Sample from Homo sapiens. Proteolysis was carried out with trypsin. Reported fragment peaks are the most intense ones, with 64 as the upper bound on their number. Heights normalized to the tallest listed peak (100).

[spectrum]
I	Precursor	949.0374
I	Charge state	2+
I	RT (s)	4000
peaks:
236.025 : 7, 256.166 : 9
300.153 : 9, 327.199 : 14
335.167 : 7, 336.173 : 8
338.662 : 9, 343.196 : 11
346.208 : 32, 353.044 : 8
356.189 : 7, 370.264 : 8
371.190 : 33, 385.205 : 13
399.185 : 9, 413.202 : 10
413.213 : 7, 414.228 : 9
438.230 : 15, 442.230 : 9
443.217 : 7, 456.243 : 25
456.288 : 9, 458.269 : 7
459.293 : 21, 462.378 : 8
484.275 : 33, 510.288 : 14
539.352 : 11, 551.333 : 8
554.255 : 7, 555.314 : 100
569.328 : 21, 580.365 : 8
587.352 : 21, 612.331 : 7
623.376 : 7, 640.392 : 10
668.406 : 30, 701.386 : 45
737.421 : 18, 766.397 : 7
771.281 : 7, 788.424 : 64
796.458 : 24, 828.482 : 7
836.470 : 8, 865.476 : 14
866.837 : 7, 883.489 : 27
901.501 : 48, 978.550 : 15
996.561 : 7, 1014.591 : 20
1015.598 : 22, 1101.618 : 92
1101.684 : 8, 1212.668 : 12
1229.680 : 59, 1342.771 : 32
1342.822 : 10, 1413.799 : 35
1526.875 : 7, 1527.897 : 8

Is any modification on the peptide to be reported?
No.

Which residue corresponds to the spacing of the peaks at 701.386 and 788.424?
The gap amounts to 87.038; the matching residue is serine (S) at residue mass 87.032.

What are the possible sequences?
VEAALALQSLISNQIQAK (prob. 0.99)

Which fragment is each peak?
256.166 = internal-AAL | 300.153 = b3 | 327.199 = internal-AALA | 343.196 = a4 | 346.208 = y3 | 356.189 = internal-NQI | 371.190 = b4 | 385.205 = internal-EAAL | 459.293 = y4 | 484.275 = b5 | 555.314 = b6 | 587.352 = y5 | 668.406 = b7 | 701.386 = y6 | 788.424 = y7 | 796.458 = b8 | 865.476 = b9-18 | 883.489 = b9 | 901.501 = y8 | 978.550 = b10-18 | 996.561 = b10 | 1014.591 = y9 | 1015.598 = y9 13C | 1101.618 = y10 | 1212.668 = y11-17 | 1229.680 = y11 | 1342.771 = y12 | 1413.799 = y13 | 1526.875 = y14

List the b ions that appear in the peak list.
b3, b4, b5, b6, b7, b8, b9 and b10.